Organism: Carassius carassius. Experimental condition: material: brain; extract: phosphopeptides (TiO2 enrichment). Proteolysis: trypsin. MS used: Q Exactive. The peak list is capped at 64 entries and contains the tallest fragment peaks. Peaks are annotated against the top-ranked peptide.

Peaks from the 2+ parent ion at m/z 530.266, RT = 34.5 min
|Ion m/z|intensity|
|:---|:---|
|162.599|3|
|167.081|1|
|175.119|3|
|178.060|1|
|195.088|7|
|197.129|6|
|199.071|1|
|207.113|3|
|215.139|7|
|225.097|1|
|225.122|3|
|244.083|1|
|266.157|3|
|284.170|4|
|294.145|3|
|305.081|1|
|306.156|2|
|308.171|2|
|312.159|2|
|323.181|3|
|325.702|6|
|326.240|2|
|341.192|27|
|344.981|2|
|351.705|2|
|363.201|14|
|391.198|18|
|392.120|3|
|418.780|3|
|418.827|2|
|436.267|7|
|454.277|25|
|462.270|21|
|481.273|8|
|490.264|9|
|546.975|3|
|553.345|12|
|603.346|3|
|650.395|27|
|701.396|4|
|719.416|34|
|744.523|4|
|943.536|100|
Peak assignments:
| m/z | ion |
|---|---|
| 284.17 | y2 |
| 341.19 | y3 |
| 454.28 | y4 |
| 553.35 | y5 |
| 650.40 | y6 |
| 325.70 | y6²⁺ |
| 323.18 | y3-H2O |
| 436.27 | y4-H2O |
| 719.42 | y7-H3PO4 |
| 225.12 | b2-H2O |
| 392.12 | b3-H2O |
| 215.14 | a2 |
| 481.27 | precursor-H3PO4²⁺ |
| 195.09 | internal GH |
| 197.13 | internal PV |
| 308.17 | internal IGH |
Proposed sequence: ELS(ph)PVIGHK
Match confidence: very strong, 99%
Chemical formula: C44H75N12O16P; Backbone bonds with an ion: 5 of 8; Protein: Rho GTPase-activating protein 44 (LOC113067704, A0A6P6MHJ9); Residues: 760-768; Observed mass: 1058.517 Da; Order taken from the database: E1-S3, H8-K9